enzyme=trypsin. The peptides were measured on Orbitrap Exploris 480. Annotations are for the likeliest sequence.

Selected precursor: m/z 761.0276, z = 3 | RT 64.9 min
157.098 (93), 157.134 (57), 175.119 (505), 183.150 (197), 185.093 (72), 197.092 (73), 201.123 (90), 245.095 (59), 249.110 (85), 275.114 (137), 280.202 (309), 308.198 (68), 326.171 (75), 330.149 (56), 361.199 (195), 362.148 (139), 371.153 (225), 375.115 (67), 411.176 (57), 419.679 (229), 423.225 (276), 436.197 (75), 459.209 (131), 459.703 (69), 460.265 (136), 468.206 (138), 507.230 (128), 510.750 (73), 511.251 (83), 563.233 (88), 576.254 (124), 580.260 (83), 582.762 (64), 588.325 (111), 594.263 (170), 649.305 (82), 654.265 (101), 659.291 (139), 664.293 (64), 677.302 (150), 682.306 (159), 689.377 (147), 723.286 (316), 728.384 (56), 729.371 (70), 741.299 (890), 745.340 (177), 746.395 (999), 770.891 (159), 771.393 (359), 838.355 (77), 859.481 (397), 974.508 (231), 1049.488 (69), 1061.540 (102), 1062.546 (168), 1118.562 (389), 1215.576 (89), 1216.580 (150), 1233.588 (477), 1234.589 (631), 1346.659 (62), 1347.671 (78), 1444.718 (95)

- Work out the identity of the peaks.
  175.119  y1
361.199  y2
460.265  y3
588.325  y4
689.377  y5
746.395  y6
859.481  y7
974.508  y8
1061.540  y9
1118.562  y10
1233.588  y11
770.891  y14^2
185.093  b2
436.197  b5
507.230  b6
594.263  b7
741.299  b8
371.153  b8^2
838.355  b9
419.679  b9^2
468.206  b10^2
728.384  y6-H2O
729.371  y6-NH3
1215.576  y11-H2O
576.254  b7-H2O
677.302  b8-CH4SO
723.286  b8-H2O
362.148  b8-H2O^2
157.098  a2
245.095  int. M[Oxidation]P
308.198  int. PPI
326.171  int. PID
375.115  int. DGSD
423.225  int. PPID
1234.589  y11 M+1

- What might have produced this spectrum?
  SPGGHASM[Oxidation]PPIDGSDIGTQVWR
Match confidence: secure

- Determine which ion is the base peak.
  m/z 746.395 is labelled y6, which refers to the last 6 residues (GTQVWR), charge 1+.

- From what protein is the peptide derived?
  Peptidase M20 dimerisation domain-containing protein (CHLRE_12g508500v5, A8IKB4), residues 262 to 283.

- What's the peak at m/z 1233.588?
  m/z 1233.588 = y11; the last 11 residues (DGSDIGTQVWR), charge 1+.

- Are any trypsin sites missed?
  Count: 0.